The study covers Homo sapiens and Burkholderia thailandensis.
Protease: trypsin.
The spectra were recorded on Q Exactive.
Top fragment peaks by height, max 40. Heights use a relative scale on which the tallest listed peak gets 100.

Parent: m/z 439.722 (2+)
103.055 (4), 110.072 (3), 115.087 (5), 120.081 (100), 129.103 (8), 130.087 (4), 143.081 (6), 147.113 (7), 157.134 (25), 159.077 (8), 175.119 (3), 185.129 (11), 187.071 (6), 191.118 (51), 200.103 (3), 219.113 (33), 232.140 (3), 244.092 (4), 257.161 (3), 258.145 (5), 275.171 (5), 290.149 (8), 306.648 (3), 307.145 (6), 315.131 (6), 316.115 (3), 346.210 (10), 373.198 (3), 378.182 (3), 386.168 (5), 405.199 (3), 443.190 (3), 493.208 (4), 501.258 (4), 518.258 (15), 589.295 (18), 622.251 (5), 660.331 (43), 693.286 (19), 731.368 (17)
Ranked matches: {"FAAAGDAQK": 0.99}
Mods: none; Chemical formula: C38H59N11O13; Share of listed intensity explained: 77%; Backbone bonds with an ion: 7 of 8; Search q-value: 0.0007; Protein match: Co-chaperone protein HscB homolog (hscB, Q2SXE1); Residues: 41-49; Precursor neutral mass: 877.429 Da; Order not shown by the fragments: G5-D6
Peak identities: internal-AA-CO at 115.087, imm(F) at 120.081, y1-H2O at 129.103, y1-NH3 at 130.087, internal-AA at 143.081, y1 at 147.113, internal-DA-CO at 159.077, internal-DA at 187.071, a2 at 191.118, internal-AQ at 200.103, b2 at 219.113, internal-AGD at 244.092, y2-H2O at 257.161, y2-NH3 at 258.145, y2 at 275.171, b3 at 290.149, internal-DAQ at 315.131, y3 at 346.210, y5 at 518.258, y6 at 589.295, y7 at 660.331, y8 at 731.368